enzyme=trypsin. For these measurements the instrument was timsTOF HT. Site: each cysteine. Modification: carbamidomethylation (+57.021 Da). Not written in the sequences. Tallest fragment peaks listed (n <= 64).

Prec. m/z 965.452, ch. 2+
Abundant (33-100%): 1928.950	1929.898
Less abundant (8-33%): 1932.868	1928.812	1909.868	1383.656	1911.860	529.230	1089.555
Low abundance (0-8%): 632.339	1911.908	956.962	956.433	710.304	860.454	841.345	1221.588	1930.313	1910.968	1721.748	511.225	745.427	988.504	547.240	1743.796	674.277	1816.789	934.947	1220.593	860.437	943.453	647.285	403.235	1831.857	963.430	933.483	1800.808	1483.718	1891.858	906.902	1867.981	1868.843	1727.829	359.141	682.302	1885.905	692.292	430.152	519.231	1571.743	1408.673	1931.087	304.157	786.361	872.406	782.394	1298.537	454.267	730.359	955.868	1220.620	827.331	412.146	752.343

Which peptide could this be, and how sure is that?
* SDGTSVYMTQDLGTAVER [very strong]

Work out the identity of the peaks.
304.157 -> y2, 403.235 -> y3, 430.152 -> b5-H2O, 529.230 -> b6-H2O, 547.240 -> b6, 632.339 -> y6, 682.302 -> a7, 692.292 -> b7-H2O, 710.304 -> b7, 745.427 -> y7, 841.345 -> b8, 860.454 -> y8, 956.433 -> p-H2O++, 988.504 -> y9, 1089.555 -> y10, 1220.593 -> y11, 1298.537 -> b12, 1383.656 -> y12, 1727.829 -> y16, 1929.898 -> p

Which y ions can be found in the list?
y2, y3, y6, y7, y8, y9, y10, y11, y12 and y16.